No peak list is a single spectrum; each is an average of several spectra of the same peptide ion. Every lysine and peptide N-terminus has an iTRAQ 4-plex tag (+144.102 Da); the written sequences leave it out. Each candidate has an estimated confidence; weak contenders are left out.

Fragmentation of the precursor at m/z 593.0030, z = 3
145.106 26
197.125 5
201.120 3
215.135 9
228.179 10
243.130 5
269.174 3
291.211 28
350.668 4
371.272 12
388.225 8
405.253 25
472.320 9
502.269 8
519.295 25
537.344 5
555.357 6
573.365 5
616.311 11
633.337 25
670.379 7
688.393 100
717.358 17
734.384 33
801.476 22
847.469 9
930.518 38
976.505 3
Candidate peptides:
1) ILTTDIEITNNNK (0.99)
Elemental formula: C71[13C]6H133N19[15N]2O26
Monoisotopic mass: 1775.9873 Da
Explained intensity: 95%
Assigned peaks:
688.393 → b5
930.518 → b7
734.384 → y5
291.211 → y1
145.106 → whole tag
519.295 → y3
633.337 → y4
405.253 → y2
801.476 → b6
717.358 → y5-NH3
371.272 → b2
616.311 → y4-NH3
847.469 → y6
215.135 → LT internal
472.320 → b3
502.269 → y3-NH3
388.225 → y2-NH3
670.379 → b5-H2O
555.357 → b4-H2O
573.365 → b4
197.125 → LT-H2O internal
243.130 → IE internal
976.505 → y7

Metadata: The sample originates from Plasmodium falciparum. These are HCD spectra.